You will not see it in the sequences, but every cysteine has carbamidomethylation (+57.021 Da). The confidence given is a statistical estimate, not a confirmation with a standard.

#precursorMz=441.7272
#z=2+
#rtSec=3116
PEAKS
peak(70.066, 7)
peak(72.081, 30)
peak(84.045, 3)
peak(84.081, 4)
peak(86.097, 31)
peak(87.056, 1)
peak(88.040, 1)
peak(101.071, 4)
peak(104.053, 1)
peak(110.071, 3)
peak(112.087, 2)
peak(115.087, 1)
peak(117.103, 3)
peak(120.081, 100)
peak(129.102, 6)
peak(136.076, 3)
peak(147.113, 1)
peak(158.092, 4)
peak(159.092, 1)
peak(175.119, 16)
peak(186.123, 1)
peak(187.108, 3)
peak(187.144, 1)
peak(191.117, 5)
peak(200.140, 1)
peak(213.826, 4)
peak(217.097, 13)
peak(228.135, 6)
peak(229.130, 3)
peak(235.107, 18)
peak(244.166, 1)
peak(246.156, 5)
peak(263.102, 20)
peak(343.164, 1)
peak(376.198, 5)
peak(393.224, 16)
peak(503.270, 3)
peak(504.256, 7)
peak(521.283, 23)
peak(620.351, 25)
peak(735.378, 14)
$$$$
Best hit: FDVQFAR (99%)
Modifications: none | Calculated monoisotopic mass: 881.4396 Da | Precursor mass error: +0.3 ppm | Intensity explained: 77% | Bond coverage: 6 of 6 | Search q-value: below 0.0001 | Order not shown by the fragments: none
Labelled peaks:
120.081  imm(F)
72.081  imm(V)
620.351  y5
521.283  y4
263.102  b2
235.107  a2
175.119  y1
393.224  y3
735.378  y6
504.256  y4-NH3
228.135  int. VQ
246.156  y2
376.198  y3-NH3
101.071  imm(Q)
158.092  y1-NH3
84.045  imm(Q-NH3)
503.270  y4-H2O
229.130  y2-NH3
112.087  imm(R-NH3)
88.040  imm(D)
343.164  int. DVQ
200.140  int. VQ-CO

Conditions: Biological source: Dreissena polymorpha. Proteins were subjected to digestion with trypsin. Mass spectrometer used: Q Exactive.